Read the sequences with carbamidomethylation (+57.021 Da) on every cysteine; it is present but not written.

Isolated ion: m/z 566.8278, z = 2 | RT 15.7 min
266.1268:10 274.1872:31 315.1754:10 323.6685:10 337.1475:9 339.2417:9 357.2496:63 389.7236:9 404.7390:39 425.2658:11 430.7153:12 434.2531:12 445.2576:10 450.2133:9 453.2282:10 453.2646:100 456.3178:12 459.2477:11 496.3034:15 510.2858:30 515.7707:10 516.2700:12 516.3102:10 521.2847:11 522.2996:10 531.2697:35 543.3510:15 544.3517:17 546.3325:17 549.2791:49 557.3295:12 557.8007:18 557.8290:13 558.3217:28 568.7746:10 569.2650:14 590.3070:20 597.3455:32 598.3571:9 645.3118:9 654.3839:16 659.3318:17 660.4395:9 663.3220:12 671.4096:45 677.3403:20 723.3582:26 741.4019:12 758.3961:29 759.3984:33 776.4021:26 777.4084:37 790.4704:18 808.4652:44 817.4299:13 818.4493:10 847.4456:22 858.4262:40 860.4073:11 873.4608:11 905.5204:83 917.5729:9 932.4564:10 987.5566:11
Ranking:
#1 LNPHQSVPIK: 99%
PTMs: none
Calculated mass: 1131.6400 Da
Error: +0.9 ppm
Matched intensity: 51%
Bond coverage: 8 of 9
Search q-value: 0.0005
Observed mass: 1131.641 Da
Residues the ladder does not order: I9-K10
Ions assigned: y(8)(2+) (453.26), y(8) (905.52), y(3) (357.25), PHQSV internal (549.28), y(6) (671.41), y(7) (808.47), y(7)(2+) (404.74), y(9)(2+) (510.29), b(7)-H2O (758.40), prec-NH3(2+) (558.32), b(7) (776.40), b(6) (677.34), b(5) (590.31), b(6)-H2O (659.33), y(6)-NH3 (654.38), y(5) (543.35), prec-H2O(2+) (557.83), y(4) (456.32), b(8) (873.46), HQ internal (266.13), PHQS internal (450.21), y(3)-H2O (339.24)

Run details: The sample material stems from Adineta vaga. The sample: material: whole animal soluble protein extract. The digesting enzyme was trypsin. Spectra were acquired on timsTOF Pro.